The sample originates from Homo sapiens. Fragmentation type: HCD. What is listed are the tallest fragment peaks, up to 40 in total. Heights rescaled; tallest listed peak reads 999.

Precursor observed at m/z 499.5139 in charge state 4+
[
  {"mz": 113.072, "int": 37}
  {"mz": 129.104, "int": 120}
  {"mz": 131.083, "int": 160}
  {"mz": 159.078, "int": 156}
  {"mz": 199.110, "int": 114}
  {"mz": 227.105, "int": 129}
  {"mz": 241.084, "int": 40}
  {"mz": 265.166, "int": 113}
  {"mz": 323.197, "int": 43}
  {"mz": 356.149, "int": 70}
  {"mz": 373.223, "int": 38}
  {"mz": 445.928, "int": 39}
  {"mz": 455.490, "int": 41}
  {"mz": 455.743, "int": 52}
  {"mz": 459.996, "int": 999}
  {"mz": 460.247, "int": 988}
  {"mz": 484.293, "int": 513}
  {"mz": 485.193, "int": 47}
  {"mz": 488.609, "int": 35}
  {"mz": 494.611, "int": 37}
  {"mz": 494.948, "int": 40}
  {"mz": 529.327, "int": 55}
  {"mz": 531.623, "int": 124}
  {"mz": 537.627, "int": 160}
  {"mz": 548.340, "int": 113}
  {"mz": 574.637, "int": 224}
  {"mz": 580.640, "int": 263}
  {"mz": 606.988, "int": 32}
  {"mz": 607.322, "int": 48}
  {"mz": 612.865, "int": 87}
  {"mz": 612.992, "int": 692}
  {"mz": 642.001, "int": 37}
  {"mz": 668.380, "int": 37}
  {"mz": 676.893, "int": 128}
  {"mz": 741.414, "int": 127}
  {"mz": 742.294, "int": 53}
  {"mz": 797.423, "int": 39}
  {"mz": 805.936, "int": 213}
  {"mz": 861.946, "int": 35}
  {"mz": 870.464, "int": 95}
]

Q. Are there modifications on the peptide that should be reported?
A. Negative.

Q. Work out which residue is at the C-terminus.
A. That is arginine (R).

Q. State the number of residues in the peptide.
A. 17 amino acid residues.

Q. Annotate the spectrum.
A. {"373.22": "y3 +PTR", "529.33": "y4 +R", "265.17": "y4 2+", "484.29": "y8 2+", "323.20": "y8 3+", "548.34": "y9 2+ +K", "612.87": "y10 2+ +E", "676.89": "y11 2+ +Q", "741.41": "y12 2+ +E", "494.61": "y12 3+", "805.94": "y13 2+ +E", "537.63": "y13 3+", "870.46": "y14 2+ +E", "580.64": "y14 3+", "612.99": "y15 3+ +P", "460.00": "y15 4+", "642.00": "y16 3+ +S", "159.08": "b2 +AS", "668.38": "y11-NH3 2+", "797.42": "y13-NH3 2+", "861.95": "y14-NH3 2+", "131.08": "a2", "199.11": "internal-PT", "227.11": "internal-PE", "356.15": "internal-PEE", "485.19": "internal-PEEE", "742.29": "internal-PEEEQE", "460.25": "y15 4+ iso1", "494.95": "y12 3+ iso1"}

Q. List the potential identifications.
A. ASPEEEQEKPILDRPTR, 99%